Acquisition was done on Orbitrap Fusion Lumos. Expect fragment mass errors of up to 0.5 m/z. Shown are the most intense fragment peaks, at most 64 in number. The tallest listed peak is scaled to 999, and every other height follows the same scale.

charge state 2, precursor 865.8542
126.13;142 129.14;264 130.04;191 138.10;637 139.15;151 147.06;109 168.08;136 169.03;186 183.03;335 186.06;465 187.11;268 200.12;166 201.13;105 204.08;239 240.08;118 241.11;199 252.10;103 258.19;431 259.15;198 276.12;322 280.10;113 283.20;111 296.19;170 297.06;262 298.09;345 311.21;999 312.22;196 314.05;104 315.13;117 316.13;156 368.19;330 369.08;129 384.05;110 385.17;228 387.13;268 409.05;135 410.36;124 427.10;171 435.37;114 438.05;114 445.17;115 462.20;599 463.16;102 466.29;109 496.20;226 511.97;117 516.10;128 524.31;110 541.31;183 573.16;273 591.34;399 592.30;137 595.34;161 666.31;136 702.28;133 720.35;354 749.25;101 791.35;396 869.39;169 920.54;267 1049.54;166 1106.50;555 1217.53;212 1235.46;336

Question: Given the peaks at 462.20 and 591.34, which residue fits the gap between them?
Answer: The gap is 129.14, which matches glutamate (E), residue mass 129.04.

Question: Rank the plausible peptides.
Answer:
1) [Dehydrated]-EAQGQEGEEAEEGEEK, probability 0.99

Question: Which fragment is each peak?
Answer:
129.14  y1-H2O
147.06  y1
183.03  b2
258.19  y2-H2O
276.12  y2
283.20  a3
311.21  b3
368.19  b4
445.17  y4-NH3
462.20  y4
463.16  y4 iso1
496.20  b5
591.34  y5
592.30  y5 iso1
702.28  y6-H2O
720.35  y6
791.35  y7
920.54  y8
1049.54  y9
1106.50  y10
1217.53  y11-H2O
1235.46  y11

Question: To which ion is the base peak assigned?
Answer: m/z 311.21 corresponds to b3, i.e. the first 3 residues (EAQ), charge 1+.